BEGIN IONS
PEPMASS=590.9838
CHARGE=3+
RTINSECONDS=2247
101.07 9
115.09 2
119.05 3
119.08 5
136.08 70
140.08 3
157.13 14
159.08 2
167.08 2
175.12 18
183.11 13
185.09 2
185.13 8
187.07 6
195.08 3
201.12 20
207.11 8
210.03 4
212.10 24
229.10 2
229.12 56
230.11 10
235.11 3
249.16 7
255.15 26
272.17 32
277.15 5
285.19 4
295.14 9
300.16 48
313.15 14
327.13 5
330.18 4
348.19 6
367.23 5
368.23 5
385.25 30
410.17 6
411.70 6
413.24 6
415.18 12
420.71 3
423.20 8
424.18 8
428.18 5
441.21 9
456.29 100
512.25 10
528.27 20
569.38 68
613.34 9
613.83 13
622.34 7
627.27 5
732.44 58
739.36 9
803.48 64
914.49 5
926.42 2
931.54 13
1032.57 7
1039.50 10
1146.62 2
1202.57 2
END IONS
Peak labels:
* 456.29 = y4
* 136.08 = Imm-Y
* 569.38 = y5
* 803.48 = y7
* 732.44 = y6
* 229.12 = b2
* 300.16 = b3
* 272.17 = y2
* 385.25 = y3
* 255.15 = y2-NH3
* 212.10 = int. PN
* 528.27 = b5
* 201.12 = a2
* 175.12 = y1
* 157.13 = int. AL-CO
* 313.15 = int. PNT
* 931.54 = y8
* 613.83 = y11-NH3²⁺
* 415.18 = int. DALD
* 230.11 = int. TQ
* 512.25 = int. PNTQA
* 1039.50 = b10
* 613.34 = y11-H2O²⁺
* 101.07 = Imm-Q
* 441.21 = int. PNTQ
* 295.14 = int. PNT-H2O
* 739.36 = b7
* 207.11 = int. AY-CO
* 185.13 = int. AL
* 249.16 = int. YL-CO
* 622.34 = y11²⁺
* 348.19 = int. AYL
* 187.07 = int. DA
* 413.24 = b4
* 277.15 = int. YL
* 327.13 = int. DPN
* 428.18 = int. DPNT
* 368.23 = y3-NH3
* 285.19 = y5²⁺
* 235.11 = int. AY
* 1146.62 = y10
* 1202.57 = b11
* 159.08 = int. DA-CO
Best hit: LDALDPNTQAYLALPR 0.99
Modifications: none
Monoisotopic mass: 1769.9312 Da
Share of listed intensity explained: 90%
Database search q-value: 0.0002
Neutral mass: 1769.930 Da
Stretches of unproven order: L1-D2

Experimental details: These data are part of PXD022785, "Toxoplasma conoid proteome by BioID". Sample: Toxoplasma gondii RH. Recorded for this sample: strain: RH Δku80 TATi; material: tachyzoites; treatment: biotin; dose: 150 µM; time: 24 h; medium: ED1 medium in human foreskin fibroblasts; extract: streptavidin pulldown. The digest was prepared with trypsin. The peptides were measured on Q Exactive.